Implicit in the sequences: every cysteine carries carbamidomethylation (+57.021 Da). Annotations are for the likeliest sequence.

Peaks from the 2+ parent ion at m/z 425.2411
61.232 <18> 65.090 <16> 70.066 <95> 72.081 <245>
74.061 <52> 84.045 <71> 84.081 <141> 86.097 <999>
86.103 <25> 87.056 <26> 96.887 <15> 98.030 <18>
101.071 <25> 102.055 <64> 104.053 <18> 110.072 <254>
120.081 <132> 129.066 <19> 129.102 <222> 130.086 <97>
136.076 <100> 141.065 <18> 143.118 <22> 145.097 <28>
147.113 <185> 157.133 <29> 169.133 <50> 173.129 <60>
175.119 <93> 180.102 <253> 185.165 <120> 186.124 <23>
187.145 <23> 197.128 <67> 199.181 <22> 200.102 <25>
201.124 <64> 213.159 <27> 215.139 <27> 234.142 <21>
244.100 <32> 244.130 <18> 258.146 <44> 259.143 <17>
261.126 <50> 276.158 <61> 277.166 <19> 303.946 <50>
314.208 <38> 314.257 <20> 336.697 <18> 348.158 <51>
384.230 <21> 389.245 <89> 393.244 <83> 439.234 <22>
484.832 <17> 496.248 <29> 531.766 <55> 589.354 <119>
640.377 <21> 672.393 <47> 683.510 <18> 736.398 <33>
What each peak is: 147.113: y1 +K | 276.158: y2 +E | 389.245: y3 +L | 589.354: y5 +SL | 736.398: y6 +M[Oxidation] | 261.126: b2 +LM[Oxidation] | 348.158: b3 +S | 129.102: y1-H2O | 130.086: y1-NH3 | 258.146: y2-H2O | 672.393: y6-CH4SO | 197.128: b2-CH4SO | 393.244: precursor-CH4SO^2+ | 314.208: int(SLL) | 84.045: E-H2O immonium | 84.081: K-NH3 immonium | 86.097: L/I immonium | 102.055: E immonium | 104.053: M immonium
Peptide candidates:
  LM[Oxidation]SLLEK (confidence 99%)
Elemental formula: C37H68N8O12S; Calculated monoisotopic mass: 848.4677 Da; Precursor mass error: -0.1 ppm; Explained intensity: 52%; Bond coverage: 6 of 6; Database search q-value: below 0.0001; Organism: Mus musculus; Neutral mass: 848.468 Da

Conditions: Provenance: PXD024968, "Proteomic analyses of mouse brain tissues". Source species: Mus musculus. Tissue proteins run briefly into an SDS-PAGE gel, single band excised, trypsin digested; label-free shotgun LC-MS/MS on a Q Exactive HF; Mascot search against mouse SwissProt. Proteins were digested with trypsin. MS2 spectra: HCD, acquired on Q Exactive HF.